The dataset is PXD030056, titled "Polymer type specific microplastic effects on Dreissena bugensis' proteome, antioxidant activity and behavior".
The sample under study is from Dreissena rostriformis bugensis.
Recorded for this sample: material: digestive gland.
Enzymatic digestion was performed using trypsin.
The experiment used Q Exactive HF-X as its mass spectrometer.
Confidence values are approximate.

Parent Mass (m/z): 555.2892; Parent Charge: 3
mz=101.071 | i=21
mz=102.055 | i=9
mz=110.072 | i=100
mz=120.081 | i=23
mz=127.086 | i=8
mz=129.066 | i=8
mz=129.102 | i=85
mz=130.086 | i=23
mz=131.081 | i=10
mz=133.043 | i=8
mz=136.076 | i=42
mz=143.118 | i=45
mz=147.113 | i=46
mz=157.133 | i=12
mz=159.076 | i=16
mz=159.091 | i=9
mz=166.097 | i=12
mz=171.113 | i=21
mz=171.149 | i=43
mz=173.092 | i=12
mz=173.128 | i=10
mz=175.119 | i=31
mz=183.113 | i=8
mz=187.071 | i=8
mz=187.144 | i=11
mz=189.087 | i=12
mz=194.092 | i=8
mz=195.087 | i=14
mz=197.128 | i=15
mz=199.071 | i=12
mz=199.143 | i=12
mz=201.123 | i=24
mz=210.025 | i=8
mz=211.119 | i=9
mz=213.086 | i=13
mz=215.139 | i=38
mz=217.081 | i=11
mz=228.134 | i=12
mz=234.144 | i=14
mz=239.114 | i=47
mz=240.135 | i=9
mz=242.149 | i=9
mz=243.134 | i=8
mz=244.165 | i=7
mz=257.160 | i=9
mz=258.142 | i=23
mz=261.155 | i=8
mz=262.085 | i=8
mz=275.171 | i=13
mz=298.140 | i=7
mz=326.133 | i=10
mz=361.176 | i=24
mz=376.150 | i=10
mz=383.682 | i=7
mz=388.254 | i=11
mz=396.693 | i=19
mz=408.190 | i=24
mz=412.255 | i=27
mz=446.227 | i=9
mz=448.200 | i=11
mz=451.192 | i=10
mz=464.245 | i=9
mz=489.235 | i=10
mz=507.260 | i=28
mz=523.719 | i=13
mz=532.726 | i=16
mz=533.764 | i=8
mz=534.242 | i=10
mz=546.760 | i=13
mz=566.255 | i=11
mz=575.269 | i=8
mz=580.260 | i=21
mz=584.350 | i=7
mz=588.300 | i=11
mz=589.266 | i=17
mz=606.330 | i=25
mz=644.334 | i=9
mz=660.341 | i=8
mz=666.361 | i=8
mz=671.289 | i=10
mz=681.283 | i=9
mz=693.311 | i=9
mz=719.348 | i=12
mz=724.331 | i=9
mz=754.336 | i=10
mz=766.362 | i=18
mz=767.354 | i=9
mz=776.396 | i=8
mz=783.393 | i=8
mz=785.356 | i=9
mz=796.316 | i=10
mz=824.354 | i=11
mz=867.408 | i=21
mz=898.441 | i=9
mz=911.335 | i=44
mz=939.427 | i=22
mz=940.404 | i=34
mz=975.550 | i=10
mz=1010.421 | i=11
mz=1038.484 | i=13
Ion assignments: y1 +K at 147.113 | y2 +Q at 275.171 | y3 +L at 388.254 | y4++ +V at 244.165 | y8 at 975.550 | b2 +HT at 239.114 | b8++ at 451.192 | b9++ +Y at 532.726 | b10++ +L at 589.266 | y1-H2O at 129.102 | y1-NH3 at 130.086 | y2-H2O at 257.160 | y2-NH3 at 258.142 | b6-H2O at 671.289 | b9-H2O++ at 523.719 | b10-H2O++ at 580.260 | a2 at 211.119 | int PDY at 376.150 | int PDYL at 489.235 | int PDYLV at 588.300 | immonium Q at 101.071 | immonium E at 102.055 | immonium H at 110.072 | immonium Y at 136.076
Best match: HTPESHPDYLVLQK
Confidence: good, 90%
Mods: none
Molecular formula: C75H114N20O23
Precursor mass error: +5.5 ppm
Backbone bonds with an ion: 8 of 13
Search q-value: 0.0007
Observed mass: 1662.846 Da